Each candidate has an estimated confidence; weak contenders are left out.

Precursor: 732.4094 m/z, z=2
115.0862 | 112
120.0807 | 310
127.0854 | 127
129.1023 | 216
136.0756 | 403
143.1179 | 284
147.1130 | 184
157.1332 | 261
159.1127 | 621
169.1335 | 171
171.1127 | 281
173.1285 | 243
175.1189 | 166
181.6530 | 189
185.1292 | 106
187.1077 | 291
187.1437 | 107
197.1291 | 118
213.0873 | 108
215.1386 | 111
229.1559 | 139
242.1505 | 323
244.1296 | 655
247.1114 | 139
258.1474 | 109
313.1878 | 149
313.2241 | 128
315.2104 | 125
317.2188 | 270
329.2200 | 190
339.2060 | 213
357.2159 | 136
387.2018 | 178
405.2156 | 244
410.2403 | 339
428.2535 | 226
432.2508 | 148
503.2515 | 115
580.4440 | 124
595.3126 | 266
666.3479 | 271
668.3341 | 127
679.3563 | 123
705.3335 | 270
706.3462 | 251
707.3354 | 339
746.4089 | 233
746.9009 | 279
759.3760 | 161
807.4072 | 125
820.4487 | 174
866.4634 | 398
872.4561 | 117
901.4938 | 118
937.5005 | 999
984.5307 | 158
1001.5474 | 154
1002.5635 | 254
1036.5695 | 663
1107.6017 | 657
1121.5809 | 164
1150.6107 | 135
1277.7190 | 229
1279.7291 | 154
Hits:
1. SVGLAVASLAYDGIK | 0.99
Modified residues: none | Precursor mass error: +0.8 ppm | Share of listed intensity explained: 58% | Cleavages seen: 11 of 14 | Species: Mycobacterium tuberculosis | Order not shown by the fragments: S1-V2, S8-L9, G13-I14
Peak assignments: y1-H2O at 129.10; imm(Y) at 136.08; int. GL-CO at 143.12; y1 at 147.11; int. LA-CO at 157.13; a2 at 159.11; int. GL at 171.11; int. LA at 185.13; b2 at 187.11; int. GLA at 242.15; b3 at 244.13; int. VAS at 258.15; y3 at 317.22; a4 at 329.22; b4-H2O at 339.21; b4 at 357.22; b5-H2O at 410.24; b5 at 428.25; y4 at 432.25; y5 at 595.31; y6 at 666.35; y8 at 866.46; y9 at 937.50; y10 at 1036.57; y11 at 1107.60; y13 at 1277.72

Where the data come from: The biological source of the sample is Mycobacterium tuberculosis H37Rv. Digestion protease: trypsin. The instrument in this experiment was Orbitrap Eclipse.